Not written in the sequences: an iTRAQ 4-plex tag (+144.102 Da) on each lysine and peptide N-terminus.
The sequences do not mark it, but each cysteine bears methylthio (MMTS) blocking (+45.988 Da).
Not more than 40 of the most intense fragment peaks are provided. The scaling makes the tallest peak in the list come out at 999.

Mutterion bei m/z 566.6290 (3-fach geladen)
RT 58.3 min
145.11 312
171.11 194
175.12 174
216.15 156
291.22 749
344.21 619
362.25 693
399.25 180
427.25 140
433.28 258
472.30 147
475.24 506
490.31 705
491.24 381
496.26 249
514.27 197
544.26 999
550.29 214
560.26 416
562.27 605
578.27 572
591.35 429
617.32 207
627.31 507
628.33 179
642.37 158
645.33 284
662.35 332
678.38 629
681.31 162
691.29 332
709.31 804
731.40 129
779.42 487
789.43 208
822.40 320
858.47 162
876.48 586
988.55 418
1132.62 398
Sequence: AAGMSM[+15.9949]IPTSTGAAK
Confidence: toss-up, 55%
Competing matches: AAGM[+15.9949]SMIPTSTGAAK [toss-up, 45%]
Precursor neutral mass: 1696.865 Da
Peaks accounted for, taking the likeliest candidate:
b1 216.15
y1 291.22
y2 362.25
y3 433.28
y4-H2O 472.30
b4 475.24
y4 490.31
b5-H2O 544.26
b5 562.27
y5 591.35
y6 678.38
b6-H2O 691.29
b6 709.31
y7 779.42
b7 822.40
y8-H2O 858.47
y8 876.48

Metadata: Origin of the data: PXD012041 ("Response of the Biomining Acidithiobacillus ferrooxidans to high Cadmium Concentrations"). Organism of origin: Acidithiobacillus ferrooxidans ATCC 53993. The sample: strain: ATCC 53993; material: cells; itraq mix: control (114), adapted to 100 mM CdSO4 (115), 60 min shock in 75 mM CdSO4 (116). Proteins were subjected to digestion with trypsin. Mass spectrometer used: TripleTOF 5600.